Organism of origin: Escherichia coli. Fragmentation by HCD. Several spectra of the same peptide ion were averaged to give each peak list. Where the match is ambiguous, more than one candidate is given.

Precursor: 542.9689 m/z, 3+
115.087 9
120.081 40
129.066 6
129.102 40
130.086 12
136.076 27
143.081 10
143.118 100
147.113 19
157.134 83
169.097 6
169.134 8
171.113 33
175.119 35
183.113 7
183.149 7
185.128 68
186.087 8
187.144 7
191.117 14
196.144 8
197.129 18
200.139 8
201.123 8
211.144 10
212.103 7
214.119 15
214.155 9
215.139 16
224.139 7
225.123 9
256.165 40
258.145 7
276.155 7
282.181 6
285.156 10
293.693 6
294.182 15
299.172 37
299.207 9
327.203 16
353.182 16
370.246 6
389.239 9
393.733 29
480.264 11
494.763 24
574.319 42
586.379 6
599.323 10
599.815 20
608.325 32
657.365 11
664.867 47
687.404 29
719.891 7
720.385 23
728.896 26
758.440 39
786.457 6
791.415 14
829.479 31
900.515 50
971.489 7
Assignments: {"175.119": "y(1) +R", "586.379": "y(5)", "293.693": "y(5)++", "786.457": "y(7) +AE", "393.733": "y(7)++", "494.763": "y(9)++ +SD", "608.325": "y(11)++ +QV", "664.867": "y(12)++ +L", "728.896": "y(13)++ +Q", "171.113": "b(2) +GI", "299.172": "b(3) +Q", "971.489": "y(9)-NH3", "599.323": "y(11)-H2O++", "599.815": "y(11)-NH3++", "719.891": "y(13)-H2O++", "720.385": "y(13)-NH3++", "143.118": "a(2)", "256.165": "internal LAA"}
Likeliest peptide: GIQLQVSDAELAARR [firm, 99%]
Mods: none
Explained intensity: 37%
Backbone bonds with an ion: 7 of 14
From protein: Dihydroxy-acid dehydratase (ilvD, P05791)
Position in protein: 555-569
Protein's organism: Escherichia coli